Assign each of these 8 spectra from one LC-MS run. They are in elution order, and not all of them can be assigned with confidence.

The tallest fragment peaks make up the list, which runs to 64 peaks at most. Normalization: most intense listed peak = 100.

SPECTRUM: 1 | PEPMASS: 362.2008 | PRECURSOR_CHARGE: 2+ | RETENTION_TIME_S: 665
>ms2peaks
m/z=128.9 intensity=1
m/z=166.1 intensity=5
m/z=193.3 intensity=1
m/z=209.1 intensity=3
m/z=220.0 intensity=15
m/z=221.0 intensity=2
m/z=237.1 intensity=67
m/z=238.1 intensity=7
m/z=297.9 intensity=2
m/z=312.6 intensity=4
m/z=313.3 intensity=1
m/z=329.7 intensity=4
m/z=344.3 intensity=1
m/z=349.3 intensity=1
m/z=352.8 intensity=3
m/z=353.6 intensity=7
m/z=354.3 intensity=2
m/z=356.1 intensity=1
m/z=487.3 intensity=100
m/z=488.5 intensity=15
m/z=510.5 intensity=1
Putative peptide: VHSPGAR, probable
Labelled peaks: [(209.1, "a2"), (220.0, "b2-NH3"), (237.1, "b2"), (312.6, "y6++"), (487.3, "y5")]

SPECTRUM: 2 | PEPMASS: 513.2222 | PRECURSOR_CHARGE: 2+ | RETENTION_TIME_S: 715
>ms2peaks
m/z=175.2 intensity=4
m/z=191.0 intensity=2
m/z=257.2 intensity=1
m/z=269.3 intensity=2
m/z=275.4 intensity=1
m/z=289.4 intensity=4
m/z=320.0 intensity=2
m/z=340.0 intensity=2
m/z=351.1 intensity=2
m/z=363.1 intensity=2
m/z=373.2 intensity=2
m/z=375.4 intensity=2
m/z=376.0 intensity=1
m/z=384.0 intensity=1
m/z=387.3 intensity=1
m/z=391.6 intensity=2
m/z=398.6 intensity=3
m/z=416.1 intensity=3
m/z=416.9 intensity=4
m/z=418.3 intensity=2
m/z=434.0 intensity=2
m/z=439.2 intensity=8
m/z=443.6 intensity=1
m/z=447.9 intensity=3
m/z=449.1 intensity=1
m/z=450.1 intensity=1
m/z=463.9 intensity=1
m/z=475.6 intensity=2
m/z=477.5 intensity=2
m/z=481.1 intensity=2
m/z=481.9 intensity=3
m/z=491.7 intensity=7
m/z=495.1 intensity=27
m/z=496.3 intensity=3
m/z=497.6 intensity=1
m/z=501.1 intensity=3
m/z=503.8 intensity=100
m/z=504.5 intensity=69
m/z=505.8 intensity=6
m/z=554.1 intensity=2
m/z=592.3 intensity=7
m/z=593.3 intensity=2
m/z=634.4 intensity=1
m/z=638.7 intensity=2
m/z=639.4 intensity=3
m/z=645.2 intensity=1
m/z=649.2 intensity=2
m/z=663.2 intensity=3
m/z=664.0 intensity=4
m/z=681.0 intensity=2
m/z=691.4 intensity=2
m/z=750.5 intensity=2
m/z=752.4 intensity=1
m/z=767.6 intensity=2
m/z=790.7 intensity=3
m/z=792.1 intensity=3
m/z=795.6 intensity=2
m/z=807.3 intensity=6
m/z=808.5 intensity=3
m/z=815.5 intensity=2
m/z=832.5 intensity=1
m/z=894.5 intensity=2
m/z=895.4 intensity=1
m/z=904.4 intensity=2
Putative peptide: MSGSASSENR, confident
Labelled peaks: [(175.2, "y1"), (289.4, "y2"), (363.1, "b4"), (416.1, "b5-H2O"), (418.3, "y3"), (447.9, "y9++"), (503.8, "precursor-H2O++"), (592.3, "y5"), (593.3, "y5 isotope"), (663.2, "y6"), (807.3, "y8"), (894.5, "y9"), (895.4, "y9 isotope")]

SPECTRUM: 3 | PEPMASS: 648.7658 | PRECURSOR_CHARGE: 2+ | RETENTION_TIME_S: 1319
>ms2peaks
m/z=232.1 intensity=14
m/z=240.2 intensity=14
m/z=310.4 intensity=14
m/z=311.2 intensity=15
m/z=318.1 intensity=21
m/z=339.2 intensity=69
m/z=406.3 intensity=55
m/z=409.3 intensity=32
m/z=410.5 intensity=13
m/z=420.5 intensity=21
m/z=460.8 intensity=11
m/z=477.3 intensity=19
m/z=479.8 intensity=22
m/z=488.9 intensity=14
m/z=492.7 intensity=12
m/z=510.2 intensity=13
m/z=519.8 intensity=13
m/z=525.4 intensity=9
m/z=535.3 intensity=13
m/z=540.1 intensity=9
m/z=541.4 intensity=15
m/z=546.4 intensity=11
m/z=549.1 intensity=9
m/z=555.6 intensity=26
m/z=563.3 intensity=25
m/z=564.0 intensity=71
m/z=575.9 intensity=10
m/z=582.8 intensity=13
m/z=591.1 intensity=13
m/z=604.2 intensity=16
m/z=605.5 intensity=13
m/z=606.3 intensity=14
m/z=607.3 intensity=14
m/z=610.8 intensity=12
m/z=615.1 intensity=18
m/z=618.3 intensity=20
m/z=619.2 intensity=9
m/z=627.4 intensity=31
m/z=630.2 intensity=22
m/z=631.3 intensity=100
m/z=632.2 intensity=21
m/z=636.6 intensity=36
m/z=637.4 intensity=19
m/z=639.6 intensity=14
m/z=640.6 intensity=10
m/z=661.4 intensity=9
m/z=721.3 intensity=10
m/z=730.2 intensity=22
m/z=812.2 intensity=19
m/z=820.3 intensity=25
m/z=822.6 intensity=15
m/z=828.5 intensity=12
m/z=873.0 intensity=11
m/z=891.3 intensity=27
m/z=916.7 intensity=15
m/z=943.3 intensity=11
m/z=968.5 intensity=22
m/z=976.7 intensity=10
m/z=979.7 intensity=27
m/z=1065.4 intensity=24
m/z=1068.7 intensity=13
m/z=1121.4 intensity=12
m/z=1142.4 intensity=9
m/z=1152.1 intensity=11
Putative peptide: GIM[+15.9949]EEDEAC[+71.0371]GR, probable
Labelled peaks: [(232.1, "y2"), (318.1, "b3"), (406.3, "y3"), (477.3, "y4"), (564.0, "y9++"), (606.3, "y5"), (721.3, "y6"), (820.3, "b7"), (891.3, "b8"), (1065.4, "b9")]

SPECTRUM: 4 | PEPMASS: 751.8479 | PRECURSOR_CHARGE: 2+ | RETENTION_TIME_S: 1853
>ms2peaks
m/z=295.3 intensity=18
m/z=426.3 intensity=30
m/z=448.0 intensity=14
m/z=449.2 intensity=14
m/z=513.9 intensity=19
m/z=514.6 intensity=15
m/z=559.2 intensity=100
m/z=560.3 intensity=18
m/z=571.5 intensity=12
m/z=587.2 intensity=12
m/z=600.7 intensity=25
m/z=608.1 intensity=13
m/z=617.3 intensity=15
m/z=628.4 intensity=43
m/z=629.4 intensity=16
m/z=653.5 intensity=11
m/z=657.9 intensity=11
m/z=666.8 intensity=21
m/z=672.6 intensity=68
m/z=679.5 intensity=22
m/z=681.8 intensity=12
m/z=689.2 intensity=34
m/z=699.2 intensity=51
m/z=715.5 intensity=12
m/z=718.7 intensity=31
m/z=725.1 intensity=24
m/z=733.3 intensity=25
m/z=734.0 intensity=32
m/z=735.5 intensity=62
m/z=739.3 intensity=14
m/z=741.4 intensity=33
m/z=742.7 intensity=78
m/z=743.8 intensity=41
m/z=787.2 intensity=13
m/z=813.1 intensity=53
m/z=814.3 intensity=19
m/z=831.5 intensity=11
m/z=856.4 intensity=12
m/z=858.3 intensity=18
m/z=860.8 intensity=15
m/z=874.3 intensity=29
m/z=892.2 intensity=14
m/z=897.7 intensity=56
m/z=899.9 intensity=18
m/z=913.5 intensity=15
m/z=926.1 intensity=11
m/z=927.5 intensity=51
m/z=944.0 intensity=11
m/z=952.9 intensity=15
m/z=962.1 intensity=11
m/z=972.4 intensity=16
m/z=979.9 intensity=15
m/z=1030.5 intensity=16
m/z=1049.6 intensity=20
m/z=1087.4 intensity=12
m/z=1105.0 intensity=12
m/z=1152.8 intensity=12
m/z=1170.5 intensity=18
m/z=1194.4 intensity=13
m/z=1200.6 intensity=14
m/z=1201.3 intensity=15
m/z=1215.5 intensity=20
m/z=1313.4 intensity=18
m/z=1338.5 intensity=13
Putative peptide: QC[+71.0371]VENADLPEGEK, probable
Labelled peaks: [(559.2, "y5"), (560.3, "y5 isotope"), (617.3, "a5"), (672.6, "y6"), (699.2, "b6-NH3"), (742.7, "precursor-H2O++"), (787.2, "y7"), (831.5, "b7"), (858.3, "y8"), (972.4, "y9"), (1170.5, "b10"), (1200.6, "y11"), (1338.5, "b12-H2O")]

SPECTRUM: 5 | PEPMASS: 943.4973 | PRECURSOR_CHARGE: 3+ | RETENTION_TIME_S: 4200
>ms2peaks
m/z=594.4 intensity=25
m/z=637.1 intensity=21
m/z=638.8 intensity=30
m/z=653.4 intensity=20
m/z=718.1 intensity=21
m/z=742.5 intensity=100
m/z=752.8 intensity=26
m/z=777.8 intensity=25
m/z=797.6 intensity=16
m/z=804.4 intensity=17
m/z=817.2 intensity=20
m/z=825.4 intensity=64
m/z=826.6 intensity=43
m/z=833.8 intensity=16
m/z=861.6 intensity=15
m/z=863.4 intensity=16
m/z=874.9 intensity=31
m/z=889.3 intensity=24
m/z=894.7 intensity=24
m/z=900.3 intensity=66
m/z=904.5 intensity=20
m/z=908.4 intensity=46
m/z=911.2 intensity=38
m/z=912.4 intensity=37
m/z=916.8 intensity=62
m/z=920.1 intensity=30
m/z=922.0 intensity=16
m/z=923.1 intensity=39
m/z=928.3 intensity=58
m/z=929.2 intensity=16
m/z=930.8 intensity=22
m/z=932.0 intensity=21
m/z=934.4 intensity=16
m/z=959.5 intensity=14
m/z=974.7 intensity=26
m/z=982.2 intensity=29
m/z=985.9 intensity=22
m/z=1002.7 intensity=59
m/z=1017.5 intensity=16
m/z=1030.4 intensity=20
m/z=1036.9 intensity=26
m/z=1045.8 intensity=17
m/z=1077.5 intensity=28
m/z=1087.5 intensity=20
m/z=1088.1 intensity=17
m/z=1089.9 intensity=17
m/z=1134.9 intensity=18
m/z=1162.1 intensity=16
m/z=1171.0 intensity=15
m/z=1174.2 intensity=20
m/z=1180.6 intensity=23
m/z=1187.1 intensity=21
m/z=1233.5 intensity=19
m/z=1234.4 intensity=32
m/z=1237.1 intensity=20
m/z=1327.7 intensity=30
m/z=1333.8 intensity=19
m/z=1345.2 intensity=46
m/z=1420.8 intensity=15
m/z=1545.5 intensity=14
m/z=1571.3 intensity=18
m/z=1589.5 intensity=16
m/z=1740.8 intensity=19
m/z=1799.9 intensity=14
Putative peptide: EVAGGAAVGLSPPAPAPFPLEPGDAATAAAR, probable
Labelled peaks: [(742.5, "y15++"), (777.8, "y16++"), (825.4, "b10"), (900.3, "y10"), (959.5, "y20++"), (1002.7, "y21++"), (1087.5, "y23++"), (1134.9, "b25++"), (1171.0, "b26++"), (1237.1, "y27++"), (1327.7, "b30++"), (1799.9, "b20")]

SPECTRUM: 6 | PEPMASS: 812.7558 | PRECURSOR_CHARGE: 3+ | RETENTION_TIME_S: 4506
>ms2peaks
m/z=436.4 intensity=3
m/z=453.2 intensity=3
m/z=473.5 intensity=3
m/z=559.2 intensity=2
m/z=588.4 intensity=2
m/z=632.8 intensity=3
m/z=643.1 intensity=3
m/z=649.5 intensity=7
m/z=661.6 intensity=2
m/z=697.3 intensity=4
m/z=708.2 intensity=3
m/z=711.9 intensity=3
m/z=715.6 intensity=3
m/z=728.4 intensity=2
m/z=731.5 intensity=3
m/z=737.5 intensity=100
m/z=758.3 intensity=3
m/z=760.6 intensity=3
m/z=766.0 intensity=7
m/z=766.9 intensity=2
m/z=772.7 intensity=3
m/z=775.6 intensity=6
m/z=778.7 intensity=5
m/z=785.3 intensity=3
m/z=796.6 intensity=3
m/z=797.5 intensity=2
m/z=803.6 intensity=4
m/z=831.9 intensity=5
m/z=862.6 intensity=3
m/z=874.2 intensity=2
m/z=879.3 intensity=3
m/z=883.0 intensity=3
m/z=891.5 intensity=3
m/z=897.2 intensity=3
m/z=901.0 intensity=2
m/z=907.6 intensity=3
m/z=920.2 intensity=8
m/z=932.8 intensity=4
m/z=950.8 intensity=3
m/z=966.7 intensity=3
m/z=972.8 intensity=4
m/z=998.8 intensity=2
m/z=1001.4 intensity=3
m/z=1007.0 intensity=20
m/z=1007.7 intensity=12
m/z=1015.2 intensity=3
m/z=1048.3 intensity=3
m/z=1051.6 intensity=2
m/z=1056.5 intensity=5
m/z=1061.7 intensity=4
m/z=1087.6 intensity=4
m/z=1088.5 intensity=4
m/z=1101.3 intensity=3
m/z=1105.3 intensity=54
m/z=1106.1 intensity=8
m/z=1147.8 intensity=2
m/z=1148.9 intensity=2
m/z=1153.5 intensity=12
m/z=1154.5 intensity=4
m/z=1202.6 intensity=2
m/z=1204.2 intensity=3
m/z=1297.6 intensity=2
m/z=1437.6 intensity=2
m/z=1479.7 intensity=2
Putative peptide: INPVC[+71.0371]PADLVIDHSIQVDFNR, probable
Labelled peaks: [(436.4, "y3"), (737.5, "y19+++"), (891.5, "y7"), (920.2, "y16++"), (1007.0, "y17++"), (1105.3, "y19++"), (1153.5, "y20-H2O++ or y20-NH3++")]

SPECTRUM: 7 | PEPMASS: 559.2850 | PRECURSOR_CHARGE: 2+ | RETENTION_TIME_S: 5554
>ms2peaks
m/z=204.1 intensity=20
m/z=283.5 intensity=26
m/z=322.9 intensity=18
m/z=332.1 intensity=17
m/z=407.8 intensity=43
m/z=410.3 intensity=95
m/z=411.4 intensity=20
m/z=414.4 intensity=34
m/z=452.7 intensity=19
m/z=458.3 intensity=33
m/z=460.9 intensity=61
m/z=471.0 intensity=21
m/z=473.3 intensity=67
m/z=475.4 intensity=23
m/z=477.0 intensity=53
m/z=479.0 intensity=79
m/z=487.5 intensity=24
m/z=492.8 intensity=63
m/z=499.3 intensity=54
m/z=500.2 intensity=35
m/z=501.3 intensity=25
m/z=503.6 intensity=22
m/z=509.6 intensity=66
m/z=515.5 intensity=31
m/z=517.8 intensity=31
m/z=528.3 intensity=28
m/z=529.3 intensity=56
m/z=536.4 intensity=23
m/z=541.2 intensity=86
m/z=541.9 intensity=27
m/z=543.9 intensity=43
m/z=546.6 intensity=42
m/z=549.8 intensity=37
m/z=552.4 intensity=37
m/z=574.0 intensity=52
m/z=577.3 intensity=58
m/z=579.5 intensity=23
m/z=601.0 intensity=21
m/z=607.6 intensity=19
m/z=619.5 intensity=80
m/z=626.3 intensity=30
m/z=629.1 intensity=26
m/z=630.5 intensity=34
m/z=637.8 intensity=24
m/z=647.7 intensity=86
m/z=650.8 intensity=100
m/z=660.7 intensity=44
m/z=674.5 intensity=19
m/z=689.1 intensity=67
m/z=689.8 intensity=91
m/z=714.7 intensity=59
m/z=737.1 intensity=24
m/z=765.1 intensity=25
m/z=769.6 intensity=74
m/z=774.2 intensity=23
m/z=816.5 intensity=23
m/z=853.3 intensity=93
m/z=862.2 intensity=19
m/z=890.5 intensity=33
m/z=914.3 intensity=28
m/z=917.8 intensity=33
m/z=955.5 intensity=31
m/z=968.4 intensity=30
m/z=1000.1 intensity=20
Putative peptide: unassigned

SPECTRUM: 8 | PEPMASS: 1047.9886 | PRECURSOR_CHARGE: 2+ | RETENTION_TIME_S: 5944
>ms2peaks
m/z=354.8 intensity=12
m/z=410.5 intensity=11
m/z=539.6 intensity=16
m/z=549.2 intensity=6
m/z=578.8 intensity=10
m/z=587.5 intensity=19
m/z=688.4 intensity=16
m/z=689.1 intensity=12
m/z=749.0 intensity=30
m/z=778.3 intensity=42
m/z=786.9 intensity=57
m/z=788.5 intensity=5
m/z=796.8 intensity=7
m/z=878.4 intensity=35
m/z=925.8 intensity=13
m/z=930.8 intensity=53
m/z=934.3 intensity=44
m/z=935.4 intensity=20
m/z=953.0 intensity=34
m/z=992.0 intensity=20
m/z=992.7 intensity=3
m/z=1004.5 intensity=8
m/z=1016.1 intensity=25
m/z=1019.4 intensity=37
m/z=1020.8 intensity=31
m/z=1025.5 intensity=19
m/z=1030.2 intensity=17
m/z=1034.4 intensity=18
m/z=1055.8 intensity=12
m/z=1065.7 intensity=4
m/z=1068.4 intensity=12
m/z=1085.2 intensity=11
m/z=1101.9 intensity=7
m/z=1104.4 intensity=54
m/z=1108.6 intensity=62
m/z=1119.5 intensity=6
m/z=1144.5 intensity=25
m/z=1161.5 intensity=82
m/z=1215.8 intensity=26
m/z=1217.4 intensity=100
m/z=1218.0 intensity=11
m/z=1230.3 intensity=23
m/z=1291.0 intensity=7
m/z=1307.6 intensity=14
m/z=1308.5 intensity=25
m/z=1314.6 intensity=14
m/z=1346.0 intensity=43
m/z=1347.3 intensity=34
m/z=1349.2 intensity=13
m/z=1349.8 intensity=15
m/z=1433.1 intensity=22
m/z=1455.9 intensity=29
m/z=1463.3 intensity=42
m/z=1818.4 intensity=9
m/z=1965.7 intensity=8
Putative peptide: [+42.0106]-ATC[+71.0371]AVEVFGLLEDEENSR, probable
Labelled peaks: [(688.4, "b6"), (749.0, "y6"), (878.4, "y7"), (934.3, "b8"), (935.4, "b8 isotope"), (1104.4, "y9"), (1144.5, "y10-NH3"), (1161.5, "y10"), (1217.4, "b11"), (1308.5, "y11")]

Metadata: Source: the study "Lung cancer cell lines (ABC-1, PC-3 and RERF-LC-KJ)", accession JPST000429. Sample source (organism): Homo sapiens. Experimental condition: strain: ABC-1; material: cells; health: lung adenocarcinoma. Proteins were subjected to digestion with trypsin. Run on LTQ Orbitrap, fragmented with CID. Fragments were measured at unit resolution, so match them within 0.5 m/z.